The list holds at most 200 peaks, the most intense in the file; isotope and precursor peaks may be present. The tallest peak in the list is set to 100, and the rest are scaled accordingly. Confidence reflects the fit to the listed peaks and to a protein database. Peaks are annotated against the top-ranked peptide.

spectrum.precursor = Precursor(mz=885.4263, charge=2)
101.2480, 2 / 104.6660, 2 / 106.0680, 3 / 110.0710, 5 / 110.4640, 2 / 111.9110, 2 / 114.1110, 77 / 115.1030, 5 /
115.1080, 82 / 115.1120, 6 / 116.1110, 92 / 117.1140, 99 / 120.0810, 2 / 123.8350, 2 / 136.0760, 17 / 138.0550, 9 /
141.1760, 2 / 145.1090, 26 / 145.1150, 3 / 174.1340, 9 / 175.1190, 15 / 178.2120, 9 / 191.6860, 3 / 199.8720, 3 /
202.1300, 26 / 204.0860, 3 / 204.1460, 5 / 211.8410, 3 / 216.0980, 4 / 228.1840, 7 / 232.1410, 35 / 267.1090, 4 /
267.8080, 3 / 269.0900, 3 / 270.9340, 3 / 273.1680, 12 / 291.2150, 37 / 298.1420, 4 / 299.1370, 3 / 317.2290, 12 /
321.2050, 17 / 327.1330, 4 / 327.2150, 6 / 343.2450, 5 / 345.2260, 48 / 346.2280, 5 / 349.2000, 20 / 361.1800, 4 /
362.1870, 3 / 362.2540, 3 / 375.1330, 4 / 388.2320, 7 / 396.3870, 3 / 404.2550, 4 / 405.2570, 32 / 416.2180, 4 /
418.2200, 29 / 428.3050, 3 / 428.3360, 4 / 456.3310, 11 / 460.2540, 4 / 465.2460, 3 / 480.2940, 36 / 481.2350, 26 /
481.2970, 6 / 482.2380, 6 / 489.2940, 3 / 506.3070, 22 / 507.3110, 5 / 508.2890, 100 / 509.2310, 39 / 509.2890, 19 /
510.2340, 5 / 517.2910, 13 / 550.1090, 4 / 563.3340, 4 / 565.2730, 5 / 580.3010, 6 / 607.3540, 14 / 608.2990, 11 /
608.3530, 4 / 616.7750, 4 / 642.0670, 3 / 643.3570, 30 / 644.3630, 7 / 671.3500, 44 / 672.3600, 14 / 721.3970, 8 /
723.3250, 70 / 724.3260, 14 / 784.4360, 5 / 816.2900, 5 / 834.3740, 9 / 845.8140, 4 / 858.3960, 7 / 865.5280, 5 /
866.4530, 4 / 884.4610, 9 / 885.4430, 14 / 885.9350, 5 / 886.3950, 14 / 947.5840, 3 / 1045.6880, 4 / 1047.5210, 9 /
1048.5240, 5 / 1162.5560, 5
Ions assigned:
  114.1110 tag reporter
  115.1030 tag reporter
  115.1080 tag reporter
  115.1120 tag reporter
  116.1110 tag reporter
  117.1140 tag reporter
  120.0810 immonium F
  136.0760 immonium Y
  145.1090 cleaved tag
  174.1340 a1+
  202.1300 b1+
  291.2150 y1+
  321.2050 a2+
  349.2000 b2+
  375.1330 C[+57.0215]VD internal
  388.2320 y2-NH3+
  405.2570 y2+
  481.2350 a3+
  482.2380 a3+ M+1
  506.3070 y3+
  507.3110 y3+ M+1
  509.2310 b3+
  510.2340 b3+ M+1
  580.3010 a4+
  607.3540 y4+
  608.2990 b4+
  608.3530 y4+ M+1
  721.3970 y5+
  723.3250 b5+
  724.3260 b5+ M+1
  866.4530 y6-H2O+
  1047.5210 y7+
  1048.5240 y7+ M+1
  1162.5560 y8+
Likeliest peptide: [+144.1021]-GFC[+57.0215]VDYYNTTNK[+144.1021] - confident
Elemental formula: C73[13C]6H116N18[15N]2O24S
Calculated mass: 1768.8334 Da
Bond coverage: 10 of 11
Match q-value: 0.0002
Order not shown by the fragments: none

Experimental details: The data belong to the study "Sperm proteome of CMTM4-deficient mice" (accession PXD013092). The sample comes from Mus musculus. The sample: material: sperm; itraq mix: Cmtm4 knockout and wild type. Peptides were generated by digestion with trypsin. The instrument was Q Exactive.